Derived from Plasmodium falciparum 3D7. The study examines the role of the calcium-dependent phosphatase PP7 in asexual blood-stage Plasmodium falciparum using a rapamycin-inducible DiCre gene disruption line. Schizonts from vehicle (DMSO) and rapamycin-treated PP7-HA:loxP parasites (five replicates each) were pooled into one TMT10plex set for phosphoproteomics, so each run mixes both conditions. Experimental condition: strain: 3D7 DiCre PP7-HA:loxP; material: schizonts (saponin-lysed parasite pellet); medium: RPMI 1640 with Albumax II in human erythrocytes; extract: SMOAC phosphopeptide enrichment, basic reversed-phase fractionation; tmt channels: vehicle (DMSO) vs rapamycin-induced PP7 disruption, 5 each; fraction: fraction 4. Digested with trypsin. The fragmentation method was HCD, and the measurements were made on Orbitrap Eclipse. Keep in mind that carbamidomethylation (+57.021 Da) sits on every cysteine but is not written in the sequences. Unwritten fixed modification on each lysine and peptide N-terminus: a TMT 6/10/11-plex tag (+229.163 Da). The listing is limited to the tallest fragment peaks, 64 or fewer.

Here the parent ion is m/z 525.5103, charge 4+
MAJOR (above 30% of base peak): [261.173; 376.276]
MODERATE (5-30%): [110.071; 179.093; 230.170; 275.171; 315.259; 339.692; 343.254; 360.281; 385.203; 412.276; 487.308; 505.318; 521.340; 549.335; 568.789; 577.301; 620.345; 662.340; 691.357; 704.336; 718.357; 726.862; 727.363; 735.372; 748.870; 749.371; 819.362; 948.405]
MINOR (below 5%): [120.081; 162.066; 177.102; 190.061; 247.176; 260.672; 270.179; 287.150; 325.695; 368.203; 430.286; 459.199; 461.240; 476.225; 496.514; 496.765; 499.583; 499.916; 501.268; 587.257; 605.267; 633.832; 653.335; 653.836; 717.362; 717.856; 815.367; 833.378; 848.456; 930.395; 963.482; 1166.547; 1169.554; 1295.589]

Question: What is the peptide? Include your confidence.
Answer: LS[Phospho]HEGFRDIDDEK
Estimated probability: 0.99

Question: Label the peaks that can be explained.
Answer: imm(H) = 110.071; imm(F) = 120.081; tag ion = 230.170; b3-H3PO4^2 = 275.171; a1 = 315.259; b4-H3PO4^2 = 339.692; b1 = 343.254; b5-H3PO4^2 = 368.203; y1 = 376.276; b2-H3PO4 = 412.276; int(GFRD) = 476.225; y2-H2O = 487.308; y2 = 505.318; b3-H3PO4 = 549.335; b8-H3PO4^2 = 577.301; y3 = 620.345; y8^2 = 633.832; y9-H2O^2 = 653.335; y9-H2O^2 isotope = 653.836; y9^2 = 662.340; b10-H3PO4^2 = 691.357; y4-H2O = 717.362; y10-H2O^2 = 717.856; y10-H2O^2 isotope = 718.357; y10^2 = 726.862; y10^2 isotope = 727.363; y4 = 735.372; b11-H3PO4^2 = 748.870; b11-H3PO4^2 isotope = 749.371; b5-H2O = 815.367; b5 = 833.378; y5 = 848.456; y6 = 963.482

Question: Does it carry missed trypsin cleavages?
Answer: The chain stayed uncut after R7, which makes 1.